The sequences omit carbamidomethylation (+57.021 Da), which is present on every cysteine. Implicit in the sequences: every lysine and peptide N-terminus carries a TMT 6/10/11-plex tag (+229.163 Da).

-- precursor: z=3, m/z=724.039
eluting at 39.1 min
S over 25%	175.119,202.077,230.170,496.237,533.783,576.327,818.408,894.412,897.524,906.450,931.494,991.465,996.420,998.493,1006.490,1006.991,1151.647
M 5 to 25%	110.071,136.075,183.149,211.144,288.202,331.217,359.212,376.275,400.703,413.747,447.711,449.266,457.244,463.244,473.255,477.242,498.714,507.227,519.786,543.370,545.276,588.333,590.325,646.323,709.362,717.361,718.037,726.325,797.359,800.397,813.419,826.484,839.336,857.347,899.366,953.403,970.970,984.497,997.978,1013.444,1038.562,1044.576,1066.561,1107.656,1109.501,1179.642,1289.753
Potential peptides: no confident match

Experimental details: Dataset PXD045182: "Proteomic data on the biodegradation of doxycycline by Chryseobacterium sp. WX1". Sampled organism(s): Chryseobacterium sp. P567. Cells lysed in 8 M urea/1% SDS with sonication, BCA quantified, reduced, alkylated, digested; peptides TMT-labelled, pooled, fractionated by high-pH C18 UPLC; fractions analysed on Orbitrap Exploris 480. Sample details: strain: WX1; material: cells; time: 24 h; medium: doxycycline degradation medium. The digestion used trypsin. The instrument in this experiment was Orbitrap Exploris 480; ions were fragmented by HCD.